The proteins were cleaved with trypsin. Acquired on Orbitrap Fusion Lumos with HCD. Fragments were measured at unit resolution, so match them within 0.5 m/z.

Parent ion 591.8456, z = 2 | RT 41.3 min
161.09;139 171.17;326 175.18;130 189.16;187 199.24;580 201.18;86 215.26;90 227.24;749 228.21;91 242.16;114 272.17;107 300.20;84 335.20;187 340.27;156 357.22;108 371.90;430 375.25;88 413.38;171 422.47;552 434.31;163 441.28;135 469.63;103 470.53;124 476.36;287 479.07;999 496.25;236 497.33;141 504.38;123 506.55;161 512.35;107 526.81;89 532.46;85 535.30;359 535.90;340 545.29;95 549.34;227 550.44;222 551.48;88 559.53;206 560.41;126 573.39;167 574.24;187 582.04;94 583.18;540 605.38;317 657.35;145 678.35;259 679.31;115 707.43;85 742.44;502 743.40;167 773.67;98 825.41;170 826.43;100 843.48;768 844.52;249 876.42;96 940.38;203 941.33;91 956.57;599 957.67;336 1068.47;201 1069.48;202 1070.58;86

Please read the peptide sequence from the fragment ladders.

Precursor record: m/z 591.8456 | charge 2+ | neutral mass 1181.677 Da.

The y-ion series, read from the C-terminus, with a start of 19.018 (water plus a proton):
y1 175.18: +156.16 = R
y3 375.25: +200.07 = a gap that may be A + E, or C + P, or L/I + S, or T + V (this step gives no order)
y4 476.36: +101.11 = T
y5 605.38: +129.02 = E
y6 742.44: +137.06 = H
y7 843.48: +101.04 = T
y8 956.57: +113.09 = L/I
End of the y ladder to MH+: 226.11 = a gap that may be E + P, or L/I + L/I (this step gives no order)

Series: b; read from: N-terminus; start: a proton (1.007):
b2 227.24: +226.23 = a gap that may be E + P, or L/I + L/I (this step gives no order)
b3 340.27: +113.03 = L/I
b4 441.28: +101.01 = T
b6 707.43: +266.15 = a gap that may be C + Y, or E + H (this step gives no order)

These singly charged ions give only part of the sequence: <226.23>LTHET<200.07>R. Mass does not tell L from I, so L stands for either.

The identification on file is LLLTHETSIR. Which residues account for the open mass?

Gap 226.23 -> LL (226.168)
Gap 200.07 -> SI (200.116)
Calculated mass 1181.677 Da; observed 1181.677 Da.

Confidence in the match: 99%
Assigned peaks:
* 175.18 = y1
* 199.24 = a2
* 227.24 = b2
* 340.27 = b3
* 371.90 = y6 2+
* 375.25 = y3
* 413.38 = a4
* 422.47 = y7 2+
* 441.28 = b4
* 476.36 = y4
* 479.07 = y8 2+
* 535.30 = y9 2+
* 583.18 = parent-H2O 2+
* 605.38 = y5
* 707.43 = b6
* 742.44 = y6
* 743.40 = y6 13C
* 843.48 = y7
* 844.52 = y7 13C
* 956.57 = y8
* 957.67 = y8 13C